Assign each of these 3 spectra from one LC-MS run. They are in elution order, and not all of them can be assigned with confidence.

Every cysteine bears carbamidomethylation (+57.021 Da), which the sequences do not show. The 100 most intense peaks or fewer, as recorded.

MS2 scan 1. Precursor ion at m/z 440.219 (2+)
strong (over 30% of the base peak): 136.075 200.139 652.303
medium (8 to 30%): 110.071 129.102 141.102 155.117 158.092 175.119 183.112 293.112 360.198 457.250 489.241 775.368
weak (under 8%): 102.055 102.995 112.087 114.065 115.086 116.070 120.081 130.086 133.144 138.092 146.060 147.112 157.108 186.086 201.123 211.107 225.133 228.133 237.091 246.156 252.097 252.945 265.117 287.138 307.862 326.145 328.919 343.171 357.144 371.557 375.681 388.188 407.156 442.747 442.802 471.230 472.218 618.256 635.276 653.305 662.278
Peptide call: NIYENAR 99%
Order taken from the database: N1-I2
Fragment matches: 175.119 (y(1)+), 246.156 (y(2)+), 360.198 (y(3)+), 489.241 (y(4)+), 652.303 (y(5)+), 228.133 (b(2)+), 157.108 (y(1)-H2O+), 158.092 (y(1)-NH3+), 343.171 (y(3)-NH3+), 471.230 (y(4)-H2O+), 472.218 (y(4)-NH3+), 635.276 (y(5)-NH3+), 211.107 (b(2)-NH3+), 200.139 (a(2)+), 186.086 (internal NA), 265.117 (internal YE-CO), 293.112 (internal YE), 407.156 (internal YEN), 102.055 (immonium E), 112.087 (immonium R-NH3), 136.075 (immonium Y), 653.305 (y(5)+ isotope)

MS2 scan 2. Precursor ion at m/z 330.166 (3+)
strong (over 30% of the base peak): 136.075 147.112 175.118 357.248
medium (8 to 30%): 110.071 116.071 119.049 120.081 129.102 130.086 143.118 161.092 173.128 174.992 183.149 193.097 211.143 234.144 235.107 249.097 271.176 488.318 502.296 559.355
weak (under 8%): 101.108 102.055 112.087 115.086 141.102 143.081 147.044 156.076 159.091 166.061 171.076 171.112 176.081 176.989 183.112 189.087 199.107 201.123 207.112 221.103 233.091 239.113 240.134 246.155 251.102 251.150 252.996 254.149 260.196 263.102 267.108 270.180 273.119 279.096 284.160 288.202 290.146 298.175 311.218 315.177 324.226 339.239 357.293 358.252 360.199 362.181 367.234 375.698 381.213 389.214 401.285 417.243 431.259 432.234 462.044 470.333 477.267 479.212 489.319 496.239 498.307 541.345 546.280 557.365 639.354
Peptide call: GYEHLVDR 98%
Order taken from the database: G1-E3
Fragment matches: 175.118 (y(1)+), 290.146 (y(2)+), 389.214 (y(3)+), 502.296 (y(4)+), 639.354 (y(5)+), 273.119 (y(2)-NH3+), 375.698 (y(6)-H2O++), 193.097 (a(2)+), 102.055 (immonium E), 110.071 (immonium H), 112.087 (immonium R-NH3), 136.075 (immonium Y)

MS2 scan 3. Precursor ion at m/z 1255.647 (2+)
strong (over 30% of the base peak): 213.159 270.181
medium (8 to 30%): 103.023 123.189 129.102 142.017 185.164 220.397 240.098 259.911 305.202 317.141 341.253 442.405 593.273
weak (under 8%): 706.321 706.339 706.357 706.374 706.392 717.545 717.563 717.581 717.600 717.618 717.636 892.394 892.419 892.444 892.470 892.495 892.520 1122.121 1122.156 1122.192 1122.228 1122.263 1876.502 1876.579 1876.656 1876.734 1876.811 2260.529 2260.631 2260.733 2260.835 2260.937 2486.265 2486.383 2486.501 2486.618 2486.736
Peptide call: LVGVPSTSGTASEITAFSVITDTEK 60%
Fragment matches: 593.273 (y(5)+), 706.357 (y(6)+), 892.470 (y(8)+), 213.159 (b(2)+), 270.181 (b(3)+), 129.102 (y(1)-H2O+), 185.164 (a(2)+)

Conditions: Conditions of this sample: material: cell pellet. Cleavage enzyme: trypsin. What were the spectra measured on? Q Exactive.